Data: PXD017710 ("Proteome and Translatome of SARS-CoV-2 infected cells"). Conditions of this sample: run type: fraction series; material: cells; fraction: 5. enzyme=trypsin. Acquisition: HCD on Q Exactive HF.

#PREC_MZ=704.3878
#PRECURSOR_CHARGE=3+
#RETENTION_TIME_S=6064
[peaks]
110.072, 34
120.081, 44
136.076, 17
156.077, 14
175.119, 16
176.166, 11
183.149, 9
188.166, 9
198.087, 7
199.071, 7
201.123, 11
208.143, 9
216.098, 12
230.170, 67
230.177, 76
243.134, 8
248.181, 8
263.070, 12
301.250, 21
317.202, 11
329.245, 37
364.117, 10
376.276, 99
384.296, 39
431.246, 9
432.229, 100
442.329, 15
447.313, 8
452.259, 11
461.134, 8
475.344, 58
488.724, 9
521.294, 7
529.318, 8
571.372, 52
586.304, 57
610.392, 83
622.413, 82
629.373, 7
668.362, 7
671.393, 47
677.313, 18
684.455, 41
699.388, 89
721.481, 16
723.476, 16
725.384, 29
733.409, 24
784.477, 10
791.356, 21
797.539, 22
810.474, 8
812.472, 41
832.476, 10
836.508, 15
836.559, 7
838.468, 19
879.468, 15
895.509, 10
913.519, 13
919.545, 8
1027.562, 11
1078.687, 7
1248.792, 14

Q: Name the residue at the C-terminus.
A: Lysine (K)

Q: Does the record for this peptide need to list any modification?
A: Yes, modified as follows: a TMT 6/10/11-plex tag on the N-terminus, oxidation on M10 and a TMT 6/10/11-plex tag on K15.

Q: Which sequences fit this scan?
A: (+229.16)-SDPGLLTNTM(+15.99)DVFVK(+229.16) (99%)

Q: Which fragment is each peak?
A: 432.23: b2, 376.28: y1, 699.39: b5, 622.41: y3, 230.17: tag ion, 475.34: y2, 586.30: b4, 671.39: a5, 120.08: immonium F, 812.47: b6, 721.48: y4, 836.51: y5, 913.52: b7, 317.20: b1, 1027.56: b8, 364.12: internal TM(+15.99)D, 895.51: b7-18, 784.48: a6, 919.55: y6-64